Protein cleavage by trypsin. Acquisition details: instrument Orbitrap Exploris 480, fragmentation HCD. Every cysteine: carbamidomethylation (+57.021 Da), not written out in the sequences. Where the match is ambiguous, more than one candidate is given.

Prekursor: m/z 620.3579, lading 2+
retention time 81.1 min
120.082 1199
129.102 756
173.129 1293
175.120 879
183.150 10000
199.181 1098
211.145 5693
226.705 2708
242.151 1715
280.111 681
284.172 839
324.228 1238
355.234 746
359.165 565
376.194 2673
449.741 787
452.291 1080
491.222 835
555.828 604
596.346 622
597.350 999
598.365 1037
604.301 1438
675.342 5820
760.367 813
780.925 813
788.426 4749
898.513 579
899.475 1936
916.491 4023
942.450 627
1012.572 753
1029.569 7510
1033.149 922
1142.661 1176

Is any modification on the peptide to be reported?
None to report.

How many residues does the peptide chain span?
Residues: 11.

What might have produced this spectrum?
PILQIAIDNSR
Estimated confidence: confident, 99%
Next best: none close

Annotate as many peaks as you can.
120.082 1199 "unknown"
129.102 756 "unknown"
173.129 1293 "unknown"
175.120 879 "y1"
183.150 10000 "a2"
199.181 1098 "unknown"
211.145 5693 "b2"
226.705 2708 "unknown"
242.151 1715 "int(LQ)"
280.111 681 "unknown"
284.172 839 "unknown"
324.228 1238 "b3"
355.234 746 "int(ILQ)"
359.165 565 "y3-NH3"
376.194 2673 "y3"
449.741 787 "y8-H2O^2+"
452.291 1080 "b4"
491.222 835 "y4"
555.828 604 "unknown"
596.346 622 "unknown"
597.350 999 "unknown"
598.365 1037 "unknown"
604.301 1438 "y5"
675.342 5820 "y6"
760.367 813 "unknown"
780.925 813 "unknown"
788.426 4749 "y7"
898.513 579 "unknown"
899.475 1936 "unknown"
916.491 4023 "y8"
942.450 627 "unknown"
1012.572 753 "unknown"
1029.569 7510 "y9"
1033.149 922 "unknown"
1142.661 1176 "y10"

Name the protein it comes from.
Nuclear pore complex protein Nup155 (NUP155, O75694), residues 278 to 288.

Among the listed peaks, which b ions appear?
b2, b3 and b4.